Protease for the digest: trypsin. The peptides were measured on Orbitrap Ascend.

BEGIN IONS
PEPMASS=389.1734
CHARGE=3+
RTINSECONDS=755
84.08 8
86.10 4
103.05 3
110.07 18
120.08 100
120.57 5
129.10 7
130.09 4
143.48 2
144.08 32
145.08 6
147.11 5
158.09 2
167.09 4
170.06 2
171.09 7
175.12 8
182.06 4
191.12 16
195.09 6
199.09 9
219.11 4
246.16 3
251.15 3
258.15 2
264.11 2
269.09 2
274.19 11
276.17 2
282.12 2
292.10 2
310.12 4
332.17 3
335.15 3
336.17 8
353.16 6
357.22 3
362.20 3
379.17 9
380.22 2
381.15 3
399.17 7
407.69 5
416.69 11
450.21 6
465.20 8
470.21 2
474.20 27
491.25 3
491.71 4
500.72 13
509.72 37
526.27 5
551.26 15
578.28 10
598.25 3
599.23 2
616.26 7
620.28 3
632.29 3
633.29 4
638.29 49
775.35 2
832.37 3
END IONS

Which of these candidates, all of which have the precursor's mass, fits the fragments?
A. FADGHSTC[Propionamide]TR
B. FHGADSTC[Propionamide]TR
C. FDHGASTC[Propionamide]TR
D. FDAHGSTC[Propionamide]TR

FADGHSTC[Propionamide]TR, labeled A. Matching b and y ions: 11 for A, 6 for B, 6 for C and 8 for D.

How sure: highly likely
Ion assignments:
120.08: Imm-F
638.29: y(5)
509.72: y(9)²⁺
474.20: y(8)²⁺
110.07: Imm-H
191.12: a(2)
551.26: y(4)
500.72: y(9)-H2O²⁺
416.69: y(7)²⁺
379.17: y(6)-H2O²⁺
175.12: y(1)
465.20: y(8)-H2O²⁺
195.09: internal GH
450.21: y(3)
407.69: y(7)-H2O²⁺
219.11: b(2)
310.12: internal DGH
167.09: internal GH-CO
832.37: y(7)
381.15: internal ADGH
620.28: y(5)-H2O
276.17: y(2)
775.35: y(6)
158.09: y(1)-NH3
282.12: internal GHS
264.11: internal GHS-H2O